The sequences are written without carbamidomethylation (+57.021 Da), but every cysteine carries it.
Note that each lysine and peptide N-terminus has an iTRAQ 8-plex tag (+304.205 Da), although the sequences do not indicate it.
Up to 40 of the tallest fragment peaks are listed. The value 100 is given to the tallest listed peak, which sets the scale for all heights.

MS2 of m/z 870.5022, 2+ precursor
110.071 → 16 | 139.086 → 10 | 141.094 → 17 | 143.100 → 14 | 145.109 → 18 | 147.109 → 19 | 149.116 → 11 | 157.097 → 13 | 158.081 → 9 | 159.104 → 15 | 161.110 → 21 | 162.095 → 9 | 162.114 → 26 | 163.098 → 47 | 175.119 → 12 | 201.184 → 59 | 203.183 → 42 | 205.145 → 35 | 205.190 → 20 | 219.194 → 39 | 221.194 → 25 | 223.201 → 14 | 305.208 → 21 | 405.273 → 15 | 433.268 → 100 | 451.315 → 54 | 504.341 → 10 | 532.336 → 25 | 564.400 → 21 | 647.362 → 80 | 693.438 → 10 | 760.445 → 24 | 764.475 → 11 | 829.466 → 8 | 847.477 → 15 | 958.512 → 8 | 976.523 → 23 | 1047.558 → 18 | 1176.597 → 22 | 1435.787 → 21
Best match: QVDLSEAEIK (prob. 0.99)
PTMs: only the fixed ones; Elemental formula: C62[13C]14H130N18[15N]2O25; Calculated monoisotopic mass: 1738.9926 Da; Explained intensity: 48%; Cleavages seen: 9 of 9; Protein: Serine/threonine-protein phosphatase (PHATRDRAFT_50645, B7FRF1); Organism: Phaeodactylum tricornutum; Neutral mass: 1738.990 Da
Fragment ions: y1 at 451.32; y2 at 564.40; y3 at 693.44; y4 at 764.48; b1 at 433.27; b2 at 532.34; b3 at 647.36; b4 at 760.45; b5 at 847.48; b6 at 976.52; b7 at 1047.56; b8 at 1176.60; b5-18 at 829.47; b6-18 at 958.51; a1 at 405.27; a2 at 504.34; cleaved tag at 305.21

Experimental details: Species: Phaeodactylum tricornutum. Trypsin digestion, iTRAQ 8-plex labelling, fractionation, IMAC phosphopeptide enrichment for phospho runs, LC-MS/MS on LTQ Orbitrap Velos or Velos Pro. Conditions of this sample: material: cells. The proteins had been digested by trypsin. The data come from LTQ Orbitrap Velos.